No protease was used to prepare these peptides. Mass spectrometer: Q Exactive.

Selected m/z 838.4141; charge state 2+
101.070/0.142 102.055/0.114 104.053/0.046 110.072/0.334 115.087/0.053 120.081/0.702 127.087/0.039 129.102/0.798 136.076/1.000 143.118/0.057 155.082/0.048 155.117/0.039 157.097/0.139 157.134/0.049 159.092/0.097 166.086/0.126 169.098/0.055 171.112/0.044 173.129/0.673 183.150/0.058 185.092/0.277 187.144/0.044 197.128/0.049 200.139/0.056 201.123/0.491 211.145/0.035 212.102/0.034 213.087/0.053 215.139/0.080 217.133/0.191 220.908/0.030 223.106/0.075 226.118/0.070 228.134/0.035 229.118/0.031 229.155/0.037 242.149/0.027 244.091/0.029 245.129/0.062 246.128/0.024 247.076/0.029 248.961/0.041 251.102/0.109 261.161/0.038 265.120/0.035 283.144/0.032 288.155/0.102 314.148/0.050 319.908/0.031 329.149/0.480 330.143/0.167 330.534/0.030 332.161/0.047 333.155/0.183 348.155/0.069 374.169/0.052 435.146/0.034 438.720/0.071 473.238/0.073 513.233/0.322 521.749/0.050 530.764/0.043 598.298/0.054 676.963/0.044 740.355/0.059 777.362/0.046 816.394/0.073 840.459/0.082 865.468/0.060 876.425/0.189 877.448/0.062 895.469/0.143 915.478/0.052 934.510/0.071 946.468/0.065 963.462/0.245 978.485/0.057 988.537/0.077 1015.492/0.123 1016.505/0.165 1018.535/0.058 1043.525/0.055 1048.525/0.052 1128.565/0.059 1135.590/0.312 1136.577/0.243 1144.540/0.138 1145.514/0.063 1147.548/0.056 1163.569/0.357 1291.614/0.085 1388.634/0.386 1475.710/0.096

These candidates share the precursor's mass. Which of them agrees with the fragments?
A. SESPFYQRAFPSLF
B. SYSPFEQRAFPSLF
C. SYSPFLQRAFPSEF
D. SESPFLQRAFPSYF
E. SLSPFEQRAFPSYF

Choice E (SLSPFEQRAFPSYF).

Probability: 99%
Peak labels: 101.070 imm Q | 102.055 imm E | 120.081 imm F | 136.076 imm Y | 157.097 internal SP-CO | 166.086 y1 | 173.129 a2 | 185.092 internal SP | 201.123 b2 | 217.133 internal PF-CO | 223.106 internal SY-CO | 245.129 internal PF | 251.102 internal SY | 288.155 b3 | 314.148 internal SPF-H2O | 329.149 y2 | 330.143 internal PSY-H2O | 332.161 internal SPF | 348.155 internal PSY | 374.169 internal PFE | 473.238 b8²⁺ | 513.233 y4 | 1015.492 y8 | 1016.505 b9 | 1135.590 a10 | 1144.540 y9 | 1163.569 b10 | 1291.614 y10 | 1475.710 y12